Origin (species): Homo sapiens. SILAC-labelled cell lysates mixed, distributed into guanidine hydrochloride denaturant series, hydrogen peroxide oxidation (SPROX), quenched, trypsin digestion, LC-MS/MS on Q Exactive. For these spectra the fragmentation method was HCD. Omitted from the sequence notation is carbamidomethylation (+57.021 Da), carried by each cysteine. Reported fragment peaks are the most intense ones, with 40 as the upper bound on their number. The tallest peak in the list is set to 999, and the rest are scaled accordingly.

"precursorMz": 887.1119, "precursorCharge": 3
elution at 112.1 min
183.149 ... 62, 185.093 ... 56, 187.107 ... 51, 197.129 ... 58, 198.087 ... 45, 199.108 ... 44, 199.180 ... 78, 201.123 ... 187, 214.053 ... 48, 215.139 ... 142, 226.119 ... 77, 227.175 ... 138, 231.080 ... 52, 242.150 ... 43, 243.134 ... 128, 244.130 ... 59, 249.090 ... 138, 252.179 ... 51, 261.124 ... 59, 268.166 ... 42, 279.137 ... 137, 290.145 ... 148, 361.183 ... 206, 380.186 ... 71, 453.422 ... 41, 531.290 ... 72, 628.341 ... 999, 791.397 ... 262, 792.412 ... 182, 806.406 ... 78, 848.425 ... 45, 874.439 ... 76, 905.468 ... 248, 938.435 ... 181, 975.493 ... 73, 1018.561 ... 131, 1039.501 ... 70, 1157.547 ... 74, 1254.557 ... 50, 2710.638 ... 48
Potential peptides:
1) IRKDLYANNVMSGGTTM(+15.99)YPGIADR (good, 90%)
PTMs: oxidation on M17 | Molecular formula: C113H183N33O37S2 | Mass error: +9.2 ppm | Bonds covered: 8 of 23 | Species: Homo sapiens | Measured neutral mass: 2658.314 Da | Residues whose order the peaks leave open: I1-S12, G13-T15, G20-I21, D23-R24
Labelled peaks: {"628.341": "y6", "791.397": "y7", "361.183": "y3", "938.435": "y8", "290.145": "y2", "249.090": "internal-TM(+15.99)", "874.439": "y8-CH4SO", "975.493": "y9-CH4SO", "531.290": "y5", "1039.501": "y9", "244.130": "internal-KD", "261.124": "internal-YP", "231.080": "internal-TM(+15.99)-H2O", "252.179": "b2-H2O", "1254.557": "y12", "242.150": "internal-GIA", "268.166": "internal-PGI"}